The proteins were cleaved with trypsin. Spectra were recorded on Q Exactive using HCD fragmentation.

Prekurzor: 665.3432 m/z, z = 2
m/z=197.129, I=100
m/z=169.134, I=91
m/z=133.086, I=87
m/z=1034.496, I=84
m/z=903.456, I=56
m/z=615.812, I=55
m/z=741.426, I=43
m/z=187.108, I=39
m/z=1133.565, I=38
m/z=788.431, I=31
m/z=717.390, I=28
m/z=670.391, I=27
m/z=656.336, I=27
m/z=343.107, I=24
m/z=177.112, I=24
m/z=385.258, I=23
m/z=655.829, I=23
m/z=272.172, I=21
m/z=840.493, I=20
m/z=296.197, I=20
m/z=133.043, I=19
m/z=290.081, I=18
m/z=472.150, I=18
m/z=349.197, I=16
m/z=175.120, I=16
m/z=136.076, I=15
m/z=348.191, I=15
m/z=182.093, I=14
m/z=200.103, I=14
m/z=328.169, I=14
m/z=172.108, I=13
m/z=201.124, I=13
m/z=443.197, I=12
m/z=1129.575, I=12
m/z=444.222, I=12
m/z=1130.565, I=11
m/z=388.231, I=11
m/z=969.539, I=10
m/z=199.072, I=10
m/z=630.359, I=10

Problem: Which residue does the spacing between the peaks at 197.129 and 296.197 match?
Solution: A residue mass of 99.068, that of valine (V), matches the observed gap of 99.068.

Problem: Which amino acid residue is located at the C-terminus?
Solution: Arginine, R.

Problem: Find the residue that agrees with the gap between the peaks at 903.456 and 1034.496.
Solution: gap=131.040; residue=methionine (M); residue mass=131.040

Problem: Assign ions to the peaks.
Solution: a2 (169.134); y1 (175.120); b2 (197.129); int. SL (201.124); b3 (296.197); int. PVM (328.169); y3 (388.231); int. PVMD (443.197); y11++ (615.812); y5 (630.359); p-H2O++ (656.336); y6 (717.390); y7 (788.431); y8 (903.456); y9 (1034.496); y10 (1133.565)

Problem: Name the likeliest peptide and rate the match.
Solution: VPVMDASLEVNR 0.99